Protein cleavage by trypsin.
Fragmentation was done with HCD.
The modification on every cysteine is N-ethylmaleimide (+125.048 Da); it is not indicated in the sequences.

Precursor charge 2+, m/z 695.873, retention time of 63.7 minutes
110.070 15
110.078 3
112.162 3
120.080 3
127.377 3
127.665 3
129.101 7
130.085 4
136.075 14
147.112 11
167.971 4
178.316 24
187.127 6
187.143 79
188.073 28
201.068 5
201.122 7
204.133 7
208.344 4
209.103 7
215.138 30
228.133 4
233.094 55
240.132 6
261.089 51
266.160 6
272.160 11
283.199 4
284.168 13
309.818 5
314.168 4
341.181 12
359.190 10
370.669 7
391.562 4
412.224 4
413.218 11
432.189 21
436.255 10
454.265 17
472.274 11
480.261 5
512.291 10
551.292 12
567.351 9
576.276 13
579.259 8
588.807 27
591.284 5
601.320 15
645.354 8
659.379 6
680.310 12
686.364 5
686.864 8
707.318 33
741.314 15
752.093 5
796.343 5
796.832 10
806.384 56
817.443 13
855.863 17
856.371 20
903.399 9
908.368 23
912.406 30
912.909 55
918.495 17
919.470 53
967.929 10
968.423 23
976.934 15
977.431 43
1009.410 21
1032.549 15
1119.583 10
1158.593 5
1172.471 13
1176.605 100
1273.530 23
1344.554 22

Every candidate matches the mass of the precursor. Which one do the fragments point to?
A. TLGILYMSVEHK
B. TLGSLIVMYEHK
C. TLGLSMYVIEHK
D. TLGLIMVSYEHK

Answer: B

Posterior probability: 99%
Ion assignments: imm H (110.070), y1-H2O (129.101), y1-NH3 (130.085), imm Y (136.075), y1 (147.112), a2 (187.143), SL internal (201.122), b2 (215.138), y2-H2O (266.160), b3 (272.160), y2 (284.168), b4-H2O (341.181), b4 (359.190), y3 (413.218), b5-H2O (454.265), b5 (472.274), y9-H2O++ (551.292), b6-H2O (567.351), y4 (576.276), y10++ (588.807), y11++ (645.354), p-H2O++ (686.864), y5 (707.318), y6 (806.384), y7 (919.470), y8 (1032.549), y9 (1119.583), y10-H2O (1158.593), y10 (1176.605)
Probable second peptide in the scan: MEITQHATYTCTFCGK/3 at m/z 695.30, with y2 (204.133), b2 (261.089), y3 (432.189), y4 (579.259), y5 (680.310), y7 (1009.410), y8 (1172.471), y10 (1344.554)